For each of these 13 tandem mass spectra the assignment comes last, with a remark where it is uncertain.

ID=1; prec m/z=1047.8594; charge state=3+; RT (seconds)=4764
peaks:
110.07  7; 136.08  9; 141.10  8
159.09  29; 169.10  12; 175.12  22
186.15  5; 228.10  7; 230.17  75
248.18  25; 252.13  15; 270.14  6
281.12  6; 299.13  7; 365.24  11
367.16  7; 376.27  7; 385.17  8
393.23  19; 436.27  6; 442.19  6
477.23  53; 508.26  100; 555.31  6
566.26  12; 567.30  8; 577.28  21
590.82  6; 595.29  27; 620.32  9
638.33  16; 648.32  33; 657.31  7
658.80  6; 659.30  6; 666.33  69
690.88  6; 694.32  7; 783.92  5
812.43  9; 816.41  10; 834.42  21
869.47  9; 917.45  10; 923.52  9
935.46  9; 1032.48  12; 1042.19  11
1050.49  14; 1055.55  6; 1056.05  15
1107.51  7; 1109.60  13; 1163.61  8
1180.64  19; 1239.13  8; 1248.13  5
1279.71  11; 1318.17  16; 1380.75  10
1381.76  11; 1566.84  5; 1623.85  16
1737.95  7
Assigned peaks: nothing assigned
Proposed peptide: unassigned
Measured neutral mass: 3140.556 Da

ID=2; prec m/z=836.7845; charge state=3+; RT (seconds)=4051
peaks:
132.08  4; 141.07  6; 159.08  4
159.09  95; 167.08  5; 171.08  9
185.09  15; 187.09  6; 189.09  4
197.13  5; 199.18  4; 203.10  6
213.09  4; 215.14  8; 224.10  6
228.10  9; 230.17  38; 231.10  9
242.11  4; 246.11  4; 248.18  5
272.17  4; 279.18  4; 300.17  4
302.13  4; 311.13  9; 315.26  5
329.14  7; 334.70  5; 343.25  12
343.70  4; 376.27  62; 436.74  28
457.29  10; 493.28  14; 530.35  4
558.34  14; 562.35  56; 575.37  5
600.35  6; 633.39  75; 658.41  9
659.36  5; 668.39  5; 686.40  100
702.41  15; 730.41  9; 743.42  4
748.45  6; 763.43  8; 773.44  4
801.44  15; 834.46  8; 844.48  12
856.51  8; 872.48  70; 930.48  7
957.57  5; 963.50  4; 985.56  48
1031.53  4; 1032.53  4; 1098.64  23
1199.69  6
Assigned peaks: nothing assigned
Proposed peptide: no confident match
Measured neutral mass: 2507.332 Da

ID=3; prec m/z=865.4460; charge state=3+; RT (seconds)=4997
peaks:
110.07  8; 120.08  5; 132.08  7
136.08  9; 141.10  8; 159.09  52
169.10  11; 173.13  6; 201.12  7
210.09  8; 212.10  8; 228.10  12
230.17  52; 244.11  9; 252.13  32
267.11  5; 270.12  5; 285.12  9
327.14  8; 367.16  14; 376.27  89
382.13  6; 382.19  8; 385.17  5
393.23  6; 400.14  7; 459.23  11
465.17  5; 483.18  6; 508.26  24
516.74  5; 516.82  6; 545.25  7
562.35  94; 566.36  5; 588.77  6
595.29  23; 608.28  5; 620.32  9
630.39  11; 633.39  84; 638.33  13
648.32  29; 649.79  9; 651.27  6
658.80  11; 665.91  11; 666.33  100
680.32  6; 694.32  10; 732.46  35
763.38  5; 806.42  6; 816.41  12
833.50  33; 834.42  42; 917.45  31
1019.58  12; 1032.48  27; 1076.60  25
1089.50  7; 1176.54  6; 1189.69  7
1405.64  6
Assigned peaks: 666.33 is b4+, 562.35 is y2+, 376.27 is y1+, 633.39 is y3+, 159.09 is W immonium, 230.17 is cleaved tag, 834.42 is b6+, 732.46 is y4+, 833.50 is y5+, 252.13 is int. PAT(-h2o), 917.45 is b7+, 648.32 is b4-H2O+, 1032.48 is b8+, 1076.60 is y7+, 508.26 is b2+, 595.29 is b3+, 367.16 is int. PAT(-h2o)D, 638.33 is a4+, 1019.58 is y6+, 816.41 is b6-H2O+, 169.10 is int. AP, 136.08 is Y immonium, 244.11 is int. GW, 141.10 is int. AP-CO, 1189.69 is y8+, 1089.50 is b9+, 201.12 is int. TV, 1176.54 is b10+, 806.42 is a6+, 393.23 is b1+, 173.13 is int. TV-CO, 1405.64 is b13+, 763.38 is b5+
Proposed peptide: (tmt)-YDSAPAT(-h2o)DGSGTALGWTVAWK(tmt)
Estimated probability: 85%
Runners-up: none
Mods: a TMT 6/10/11-plex tag on the N-terminus, dehydration on T7 and a TMT 6/10/11-plex tag on K21
Chemical formula: C113[13C]8H178N26[15N]2O35
Cleavages seen: 18 of 20
Measured neutral mass: 2593.316 Da

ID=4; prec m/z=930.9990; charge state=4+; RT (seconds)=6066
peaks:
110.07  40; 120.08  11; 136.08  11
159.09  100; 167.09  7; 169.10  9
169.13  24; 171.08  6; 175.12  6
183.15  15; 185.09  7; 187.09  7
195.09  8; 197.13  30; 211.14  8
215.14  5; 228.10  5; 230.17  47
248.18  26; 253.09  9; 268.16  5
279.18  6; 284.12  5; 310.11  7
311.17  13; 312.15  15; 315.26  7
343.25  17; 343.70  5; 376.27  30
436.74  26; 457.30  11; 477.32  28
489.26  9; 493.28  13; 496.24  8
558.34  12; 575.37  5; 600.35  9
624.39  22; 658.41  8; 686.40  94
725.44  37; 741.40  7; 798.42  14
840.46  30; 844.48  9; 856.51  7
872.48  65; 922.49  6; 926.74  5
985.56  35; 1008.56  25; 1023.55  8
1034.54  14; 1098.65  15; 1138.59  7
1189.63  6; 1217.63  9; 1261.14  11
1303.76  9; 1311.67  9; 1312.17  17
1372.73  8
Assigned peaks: 159.09 is W immonium, 686.40 is b4+, 872.48 is b5+, 230.17 is cleaved tag, 110.07 is H immonium, 725.44 is y4+, 985.56 is b6+, 376.27 is y1+, 197.13 is int. LT-H2O, 840.46 is y5+, 477.32 is y2+, 624.39 is y3+, 343.25 is b1+, 1312.17 is y22++, 1098.65 is b7+, 1034.54 is y7+, 558.34 is b3+, 457.30 is b2+, 120.08 is F immonium, 489.26 is y6++, 844.48 is a5+, 253.09 is int. HD, 195.09 is int. GH, 1372.73 is b23++, 658.41 is a4+, 315.26 is a1+, 167.09 is int. GH-CO, 310.11 is int. GHD, 215.14 is int. LT, 926.74 is prec-NH3++++
Proposed peptide: (tmt)-INTQWLLTSGTTEANAWK(ac)STLVGHDTFTK(tmt)
Estimated probability: 65%
Runners-up: none
Measured neutral mass: 3719.967 Da

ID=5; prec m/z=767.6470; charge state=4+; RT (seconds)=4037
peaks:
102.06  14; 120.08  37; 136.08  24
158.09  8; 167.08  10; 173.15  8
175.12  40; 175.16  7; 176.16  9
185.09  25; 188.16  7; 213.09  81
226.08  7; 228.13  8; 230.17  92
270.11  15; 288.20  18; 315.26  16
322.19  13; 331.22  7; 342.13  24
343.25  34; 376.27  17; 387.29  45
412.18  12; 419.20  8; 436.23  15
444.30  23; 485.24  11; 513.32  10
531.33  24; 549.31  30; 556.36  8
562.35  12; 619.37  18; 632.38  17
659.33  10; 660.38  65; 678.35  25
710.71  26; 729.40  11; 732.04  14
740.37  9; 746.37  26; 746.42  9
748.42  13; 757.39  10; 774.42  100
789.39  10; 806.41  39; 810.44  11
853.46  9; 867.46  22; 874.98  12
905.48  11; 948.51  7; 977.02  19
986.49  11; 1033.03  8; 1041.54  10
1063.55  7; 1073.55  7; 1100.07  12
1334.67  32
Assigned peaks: 774.42 is b5+, 230.17 is cleaved tag, 213.09 is int. PD, 660.38 is b4+, 175.12 is y1+, 806.41 is y6+, 120.08 is F immonium, 343.25 is b1+, 1334.67 is y12+, 549.31 is y4+, 185.09 is int. PS, 678.35 is y5+, 531.33 is b3+, 444.30 is b2+, 867.46 is b11++, 632.38 is a4+, 315.26 is a1+, 436.23 is y3+, 102.06 is E immonium, 322.19 is y2+, 748.42 is int. E(cam)GFK(tmt), 562.35 is int. GFK(tmt), 986.49 is b7+, 485.24 is int. QELN, 905.48 is y7+, 513.32 is b3-H2O+, 659.33 is y12-NH3++, 1041.54 is y16++, 789.39 is y6-NH3+, 757.39 is b5-NH3+, 167.08 is int. PS-H2O, 746.42 is a5+, 853.46 is b6-H2O+, 228.13 is int. VQ, 158.09 is y1-NH3+, 419.20 is y3-NH3+, 1033.03 is y16-NH3++, 1063.55 is y9+, 948.51 is y15++
Proposed peptide: (tmt)-ITSENPDE(cam)GFK(tmt)PSSGTVQELNFR
Estimated probability: 65%
Runners-up: none
Measured neutral mass: 3066.559 Da

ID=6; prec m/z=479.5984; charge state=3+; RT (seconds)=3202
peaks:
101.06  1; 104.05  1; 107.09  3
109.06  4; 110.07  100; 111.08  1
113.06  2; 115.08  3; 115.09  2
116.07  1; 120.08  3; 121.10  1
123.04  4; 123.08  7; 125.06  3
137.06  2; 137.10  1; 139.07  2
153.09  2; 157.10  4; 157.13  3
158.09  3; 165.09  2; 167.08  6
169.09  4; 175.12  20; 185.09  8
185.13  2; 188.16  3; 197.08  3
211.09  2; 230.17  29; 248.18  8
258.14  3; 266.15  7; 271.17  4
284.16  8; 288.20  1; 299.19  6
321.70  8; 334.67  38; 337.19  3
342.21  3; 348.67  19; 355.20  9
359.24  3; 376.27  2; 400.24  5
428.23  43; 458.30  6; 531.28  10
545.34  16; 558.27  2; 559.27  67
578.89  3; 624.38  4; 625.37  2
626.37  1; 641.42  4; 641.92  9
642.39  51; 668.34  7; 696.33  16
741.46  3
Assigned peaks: 110.07 is H immonium, 559.27 is b3+, 642.39 is y6+, 428.23 is b2+, 230.17 is cleaved tag, 175.12 is y1+, 348.67 is b4++, 545.34 is y5+, 696.33 is b4+, 531.28 is a3+, 355.20 is int. PSVA, 321.70 is y6++, 185.09 is int. PS, 284.16 is int. VPS, 668.34 is a4+, 266.15 is int. VPS-H2O, 167.08 is int. PS-H2O, 458.30 is y4+, 299.19 is b1+, 400.24 is a2+, 271.17 is y2-NH3+, 157.10 is int. PS-CO, 624.38 is y6-H2O+, 158.09 is y1-NH3+, 157.13 is int. AL-CO, 258.14 is int. SVA, 741.46 is y7+, 359.24 is y3+, 342.21 is y3-NH3+, 185.13 is int. AL, 104.05 is M immonium, 288.20 is y2+
Proposed peptide: (tmt)-S(-h2o)EMHVPSVALR
Estimated probability: 85%
Runners-up: none
Mods: a TMT 6/10/11-plex tag on the N-terminus and dehydration on S1
Chemical formula: C60[13C]4H106N17[15N]O17S
Cleavages seen: 10 of 10
Measured neutral mass: 1435.773 Da

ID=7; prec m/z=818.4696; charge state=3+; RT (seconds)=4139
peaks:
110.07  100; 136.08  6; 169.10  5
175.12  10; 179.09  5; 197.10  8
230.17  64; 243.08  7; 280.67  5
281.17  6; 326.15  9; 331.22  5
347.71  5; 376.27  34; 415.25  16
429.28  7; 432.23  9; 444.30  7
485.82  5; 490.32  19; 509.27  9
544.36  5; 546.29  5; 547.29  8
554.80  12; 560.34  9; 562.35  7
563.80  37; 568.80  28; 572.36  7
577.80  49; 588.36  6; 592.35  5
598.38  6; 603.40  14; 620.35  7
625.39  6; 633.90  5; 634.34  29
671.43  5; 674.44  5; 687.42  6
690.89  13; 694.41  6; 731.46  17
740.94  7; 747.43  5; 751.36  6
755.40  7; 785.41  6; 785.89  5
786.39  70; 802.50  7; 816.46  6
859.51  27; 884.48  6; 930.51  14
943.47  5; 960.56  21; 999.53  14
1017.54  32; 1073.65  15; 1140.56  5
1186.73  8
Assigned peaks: nothing assigned
Proposed peptide: none found
Measured neutral mass: 2452.387 Da

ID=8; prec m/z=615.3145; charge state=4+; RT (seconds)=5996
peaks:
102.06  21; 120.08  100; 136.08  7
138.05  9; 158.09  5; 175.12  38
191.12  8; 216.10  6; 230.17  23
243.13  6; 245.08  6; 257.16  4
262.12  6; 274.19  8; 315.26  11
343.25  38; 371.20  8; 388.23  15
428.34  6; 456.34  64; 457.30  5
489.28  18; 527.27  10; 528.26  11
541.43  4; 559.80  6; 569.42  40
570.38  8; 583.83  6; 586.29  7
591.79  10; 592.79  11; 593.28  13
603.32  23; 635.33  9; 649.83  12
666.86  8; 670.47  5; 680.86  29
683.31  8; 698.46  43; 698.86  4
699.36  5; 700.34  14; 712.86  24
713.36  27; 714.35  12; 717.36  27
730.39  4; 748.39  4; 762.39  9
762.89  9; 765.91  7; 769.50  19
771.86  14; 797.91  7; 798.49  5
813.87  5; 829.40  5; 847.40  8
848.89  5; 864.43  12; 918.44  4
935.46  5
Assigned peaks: 120.08 is F immonium, 456.34 is b2+, 698.46 is b4+, 569.42 is b3+, 175.12 is y1+, 343.25 is b1+, 717.36 is y6+, 230.17 is cleaved tag, 603.32 is y5+, 102.06 is E immonium, 769.50 is b5+, 489.28 is y4+, 388.23 is y3+, 700.34 is y6-NH3+, 771.86 is y13++, 593.28 is y10++, 864.43 is y7+, 714.35 is y12++, 649.83 is y11++, 315.26 is a1+, 371.20 is y3-NH3+, 274.19 is y2+, 847.40 is y7-NH3+, 586.29 is y5-NH3+, 243.13 is int. LE, 216.10 is int. NT, 245.08 is int. DE, 428.34 is a2+, 262.12 is int. FN, 158.09 is y1-NH3+, 935.46 is y8+, 670.47 is a4+, 699.36 is y6-H2O+, 918.44 is y8-NH3+, 541.43 is a3+, 257.16 is y2-NH3+
Proposed peptide: (tmt)-LLLEAM(ox)DELEVAFNNTNVR with a sodium ion in place of a proton (+21.982 Da) (unlocalised)
Estimated probability: 90%
Runners-up: none
Measured neutral mass: 2457.229 Da

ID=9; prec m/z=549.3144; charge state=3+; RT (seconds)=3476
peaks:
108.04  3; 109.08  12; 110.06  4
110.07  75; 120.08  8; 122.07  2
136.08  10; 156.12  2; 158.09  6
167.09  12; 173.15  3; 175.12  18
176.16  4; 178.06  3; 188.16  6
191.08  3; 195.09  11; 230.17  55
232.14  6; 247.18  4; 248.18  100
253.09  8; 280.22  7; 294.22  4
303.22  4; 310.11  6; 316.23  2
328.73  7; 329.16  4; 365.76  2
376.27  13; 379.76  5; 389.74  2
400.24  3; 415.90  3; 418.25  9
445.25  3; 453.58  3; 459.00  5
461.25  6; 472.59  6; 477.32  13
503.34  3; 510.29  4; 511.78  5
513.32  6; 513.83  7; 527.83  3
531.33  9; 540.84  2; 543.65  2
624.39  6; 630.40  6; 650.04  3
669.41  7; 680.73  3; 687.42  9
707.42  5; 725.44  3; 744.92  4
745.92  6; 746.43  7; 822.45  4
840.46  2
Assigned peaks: 110.07 is H immonium, 230.17 is cleaved tag, 477.32 is y2+, 376.27 is y1+, 531.33 is b3+, 687.42 is b5+, 418.25 is b2+, 120.08 is F immonium, 669.41 is b5-H2O+, 461.25 is b7++, 630.40 is b4+, 513.32 is b3-H2O+, 624.39 is y3+, 707.42 is y4-H2O+, 511.78 is b8++, 822.45 is y5+, 725.44 is y4+, 400.24 is b2-H2O+, 503.34 is a3+
Proposed peptide: (tmt)-STLVGHD(-h2o)TFTK(tmt)
Estimated probability: 65%
Runners-up: (tmt)-STLVGHDT(-h2o)FTK(tmt) (20%)
Localization is not certain.
Measured neutral mass: 1644.921 Da

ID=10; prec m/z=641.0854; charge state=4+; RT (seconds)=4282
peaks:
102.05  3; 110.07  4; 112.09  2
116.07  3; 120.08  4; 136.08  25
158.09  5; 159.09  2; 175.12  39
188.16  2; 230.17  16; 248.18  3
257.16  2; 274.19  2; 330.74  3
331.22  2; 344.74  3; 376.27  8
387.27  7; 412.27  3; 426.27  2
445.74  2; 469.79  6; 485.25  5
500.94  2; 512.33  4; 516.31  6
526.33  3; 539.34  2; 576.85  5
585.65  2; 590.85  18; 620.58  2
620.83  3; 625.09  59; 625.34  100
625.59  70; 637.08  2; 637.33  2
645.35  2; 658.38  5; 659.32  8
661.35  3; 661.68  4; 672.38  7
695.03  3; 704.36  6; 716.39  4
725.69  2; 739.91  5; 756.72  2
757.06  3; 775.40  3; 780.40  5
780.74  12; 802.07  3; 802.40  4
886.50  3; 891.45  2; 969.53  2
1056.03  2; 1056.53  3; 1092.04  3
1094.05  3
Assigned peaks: nothing assigned
Proposed peptide: unidentified
Measured neutral mass: 2560.312 Da

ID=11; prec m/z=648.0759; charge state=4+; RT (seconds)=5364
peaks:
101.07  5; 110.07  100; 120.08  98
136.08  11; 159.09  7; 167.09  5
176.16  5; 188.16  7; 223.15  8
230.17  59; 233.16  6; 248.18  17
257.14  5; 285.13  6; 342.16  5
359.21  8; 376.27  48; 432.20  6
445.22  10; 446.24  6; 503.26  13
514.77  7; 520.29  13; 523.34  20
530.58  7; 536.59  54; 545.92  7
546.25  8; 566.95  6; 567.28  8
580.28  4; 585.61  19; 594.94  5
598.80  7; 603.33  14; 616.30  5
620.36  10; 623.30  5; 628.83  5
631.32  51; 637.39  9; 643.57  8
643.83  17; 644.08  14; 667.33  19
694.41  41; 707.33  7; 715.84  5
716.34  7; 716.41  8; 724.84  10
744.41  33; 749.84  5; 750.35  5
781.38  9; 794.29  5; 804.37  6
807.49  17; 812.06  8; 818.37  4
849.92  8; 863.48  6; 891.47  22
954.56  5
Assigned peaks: nothing assigned
Proposed peptide: no peptide assigned
Measured neutral mass: 2588.274 Da

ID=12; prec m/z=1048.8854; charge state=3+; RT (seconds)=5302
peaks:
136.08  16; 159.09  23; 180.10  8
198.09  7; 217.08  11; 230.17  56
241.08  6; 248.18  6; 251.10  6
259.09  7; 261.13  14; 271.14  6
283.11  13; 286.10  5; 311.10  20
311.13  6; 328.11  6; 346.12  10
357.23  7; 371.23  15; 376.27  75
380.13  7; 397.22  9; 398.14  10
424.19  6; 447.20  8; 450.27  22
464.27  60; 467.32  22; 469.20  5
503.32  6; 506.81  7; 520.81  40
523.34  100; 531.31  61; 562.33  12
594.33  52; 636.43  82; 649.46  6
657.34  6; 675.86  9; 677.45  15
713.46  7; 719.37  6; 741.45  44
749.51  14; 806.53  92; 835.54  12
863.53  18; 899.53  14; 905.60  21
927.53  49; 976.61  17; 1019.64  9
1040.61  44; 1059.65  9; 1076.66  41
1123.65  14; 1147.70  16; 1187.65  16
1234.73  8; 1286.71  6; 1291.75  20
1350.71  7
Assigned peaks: 523.34 is y2+, 806.53 is y5+, 636.43 is y3+, 376.27 is y1+, 531.31 is b2+, 464.27 is b5++, 230.17 is cleaved tag, 594.33 is b7++, 927.53 is b5+, 741.45 is b4+, 1040.61 is b6+, 1076.66 is y8+, 520.81 is b6++, 159.09 is W immonium, 905.60 is y6+, 311.10 is int. M(ox)Y, 1291.75 is y11+, 136.08 is Y immonium, 1187.65 is b7+, 1147.70 is y9+, 371.23 is b4++, 899.53 is a5+, 261.13 is int. IM(ox), 749.51 is y4+, 1123.65 is b7-CH4SO+, 283.11 is int. M(ox)Y-CO, 217.08 is int. SE, 398.14 is int. M(ox)YS, 346.12 is int. SEE, 1019.64 is y7+, 675.86 is b8++, 397.22 is int. PLW, 1234.73 is y10+, 447.20 is int. WIM(ox), 713.46 is a4+, 259.09 is int. EE, 1350.71 is b8+, 380.13 is int. M(ox)YS-H2O, 271.14 is int. GNV, 1286.71 is b8-CH4SO+, 251.10 is int. YS, 719.37 is b9++, 328.11 is int. SEE-H2O, 503.32 is a2+, 657.34 is int. PLWIM(ox), 241.08 is int. EE-H2O, 424.19 is int. IM(ox)Y
Proposed peptide: (tmt)-MK(ac)PLWIM(ox)YSSEEAGSAGNVGIIFK(tmt)
Estimated probability: 90%
Runners-up: none
Mods: a TMT 6/10/11-plex tag on the N-terminus, acetylation on K2, oxidation on M7 and a TMT 6/10/11-plex tag on K24
Chemical formula: C138[13C]8H228N30[15N]2O40S2
Cleavages seen: 18 of 23
Measured neutral mass: 3143.634 Da

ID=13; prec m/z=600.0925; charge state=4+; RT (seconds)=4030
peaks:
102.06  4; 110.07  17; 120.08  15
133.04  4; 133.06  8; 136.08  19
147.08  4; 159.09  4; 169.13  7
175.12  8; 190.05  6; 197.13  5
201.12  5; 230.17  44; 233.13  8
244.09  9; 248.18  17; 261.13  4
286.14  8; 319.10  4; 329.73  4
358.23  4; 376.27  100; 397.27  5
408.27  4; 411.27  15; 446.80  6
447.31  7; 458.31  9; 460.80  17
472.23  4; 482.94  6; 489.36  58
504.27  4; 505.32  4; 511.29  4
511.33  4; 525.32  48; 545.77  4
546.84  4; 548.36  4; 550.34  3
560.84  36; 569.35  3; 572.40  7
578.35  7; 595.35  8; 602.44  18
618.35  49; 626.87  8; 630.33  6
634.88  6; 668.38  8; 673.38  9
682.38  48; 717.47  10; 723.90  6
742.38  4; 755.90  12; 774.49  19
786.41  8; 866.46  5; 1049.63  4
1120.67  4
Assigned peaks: 376.27 is y1+, 489.36 is y2+, 618.35 is b7++, 682.38 is b8++, 525.32 is b5++, 230.17 is cleaved tag, 560.84 is b6++, 774.49 is y5+, 136.08 is Y immonium, 602.44 is y3+, 460.80 is b4++, 411.27 is b3++, 755.90 is b9++, 717.47 is y4+, 673.38 is b8-H2O++, 244.09 is int. N(deam)Q, 233.13 is int. M(ox)L-CO, 286.14 is int. LGD, 1049.63 is b5+, 261.13 is int. M(ox)L, 1120.67 is b6+, 102.06 is E immonium, 329.73 is b2++
Proposed peptide: (tmt)-K(tmt)AYVEAN(deam)QM(ox)LGDLIK(tmt)
Estimated probability: 95%
Runners-up: none
Mods: a TMT 6/10/11-plex tag on the N-terminus, a TMT 6/10/11-plex tag on K1, deamidation on N7, oxidation on M9 and a TMT 6/10/11-plex tag on K15
Chemical formula: C99[13C]12H184N21[15N]3O31S
Cleavages seen: 13 of 14
Measured neutral mass: 2396.341 Da

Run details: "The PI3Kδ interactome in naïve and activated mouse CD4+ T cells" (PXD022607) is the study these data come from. The analysed material came from Mus musculus. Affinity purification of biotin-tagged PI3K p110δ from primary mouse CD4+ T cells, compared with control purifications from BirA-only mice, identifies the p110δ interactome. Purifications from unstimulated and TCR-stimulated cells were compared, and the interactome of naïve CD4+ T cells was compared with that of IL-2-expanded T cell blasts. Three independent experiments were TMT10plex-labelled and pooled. Sample details: material: CD4+ T cell blasts; extract: streptavidin affinity purification; mixed: p110δ-AviTag vs control pull-down, unstimulated vs TCR-stimulated. Proteolytic enzyme: trypsin. The spectra come from Q Exactive Plus, and fragmentation was by HCD.